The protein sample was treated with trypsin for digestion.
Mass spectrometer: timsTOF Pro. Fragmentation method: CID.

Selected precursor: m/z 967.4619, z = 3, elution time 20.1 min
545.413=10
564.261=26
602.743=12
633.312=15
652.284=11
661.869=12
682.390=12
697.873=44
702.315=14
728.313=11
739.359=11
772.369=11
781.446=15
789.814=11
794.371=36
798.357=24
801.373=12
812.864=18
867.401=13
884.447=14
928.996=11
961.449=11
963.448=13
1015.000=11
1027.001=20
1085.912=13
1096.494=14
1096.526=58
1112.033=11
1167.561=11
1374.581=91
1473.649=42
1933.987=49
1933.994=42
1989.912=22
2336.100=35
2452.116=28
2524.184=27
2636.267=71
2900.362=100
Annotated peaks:
* 798.357 = y7
* 1096.526 = y10
* 1167.561 = y11
* 1112.033 = y21^2
* 2452.116 = y24
* 2636.267 = y26
* 564.261 = b5
* 1374.581 = b14
* 1473.649 = b15
* 1989.912 = b20
* 961.449 = precursor-H2O^3
* 2900.362 = precursor
Sequence: YTLADGGGNAFDVAVIFAANINYDTGTK with a sodium ion in place of a proton (+21.982 Da) (unlocalised) (weak)
Measured neutral mass: 2899.364 Da